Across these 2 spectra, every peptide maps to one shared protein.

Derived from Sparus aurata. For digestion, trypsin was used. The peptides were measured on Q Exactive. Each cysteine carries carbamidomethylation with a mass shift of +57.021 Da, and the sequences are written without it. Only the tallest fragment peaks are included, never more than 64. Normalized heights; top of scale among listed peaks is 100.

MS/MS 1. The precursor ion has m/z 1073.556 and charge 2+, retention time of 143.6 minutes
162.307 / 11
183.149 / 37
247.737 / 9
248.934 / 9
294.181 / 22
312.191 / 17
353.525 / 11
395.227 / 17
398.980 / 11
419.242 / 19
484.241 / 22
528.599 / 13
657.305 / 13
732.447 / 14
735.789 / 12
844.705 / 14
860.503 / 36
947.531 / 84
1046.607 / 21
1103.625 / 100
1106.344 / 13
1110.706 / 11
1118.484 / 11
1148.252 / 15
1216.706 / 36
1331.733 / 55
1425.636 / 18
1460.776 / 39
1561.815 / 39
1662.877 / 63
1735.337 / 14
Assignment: SGEPITTEDLGVSGALTVLMR
Match probability: 99%
Labelled peaks: internal PIT-H2O at 294.18, internal PIT at 312.19, y3 at 419.24, b5 at 484.24, internal PITTED at 657.31, y6 at 732.45, y8 at 860.50, y9 at 947.53, y10 at 1046.61, y11 at 1103.63, y12 at 1216.71, y13 at 1331.73, y14 at 1460.78, y15 at 1561.82, y16 at 1662.88

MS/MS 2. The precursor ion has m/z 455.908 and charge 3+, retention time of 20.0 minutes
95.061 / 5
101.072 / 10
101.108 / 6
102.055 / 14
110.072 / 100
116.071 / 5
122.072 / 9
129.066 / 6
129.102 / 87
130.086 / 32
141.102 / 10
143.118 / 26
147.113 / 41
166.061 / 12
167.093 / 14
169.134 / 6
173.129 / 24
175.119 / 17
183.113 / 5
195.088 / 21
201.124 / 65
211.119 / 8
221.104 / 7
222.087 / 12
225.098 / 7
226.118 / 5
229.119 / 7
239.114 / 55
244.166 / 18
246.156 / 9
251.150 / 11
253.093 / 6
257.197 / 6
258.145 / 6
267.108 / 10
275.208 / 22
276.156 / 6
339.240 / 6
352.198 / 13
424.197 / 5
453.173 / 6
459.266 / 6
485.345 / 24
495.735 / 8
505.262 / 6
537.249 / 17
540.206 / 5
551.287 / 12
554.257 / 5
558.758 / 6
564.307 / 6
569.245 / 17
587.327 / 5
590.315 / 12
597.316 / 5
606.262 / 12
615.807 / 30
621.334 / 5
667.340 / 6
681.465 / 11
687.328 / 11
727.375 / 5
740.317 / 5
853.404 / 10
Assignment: THLSLSHEADKK
Match probability: 99%
Labelled peaks: immonium K at 101.11, immonium E at 102.06, immonium H at 110.07, y1-H2O at 129.10, y1-NH3 at 130.09, y1 at 147.11, a2 at 211.12, b2-H2O at 221.10, b2 at 239.11, y2-H2O at 257.20, y2 at 275.21, b3 at 352.20, internal HEAD at 453.17, y10(2+) at 564.31, y5 at 590.32, b6-H2O at 621.33, y6 at 727.38

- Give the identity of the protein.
  C-1-tetrahydrofolate synthase, cytoplasmic (MTHFD1, A0A671XDP8).

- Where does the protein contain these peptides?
  SGEPITTEDLGVSGALTVLMR (595-615), THLSLSHEADKK (868-879).

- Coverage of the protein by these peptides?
  Sequence coverage: 33/936 residues, 4%.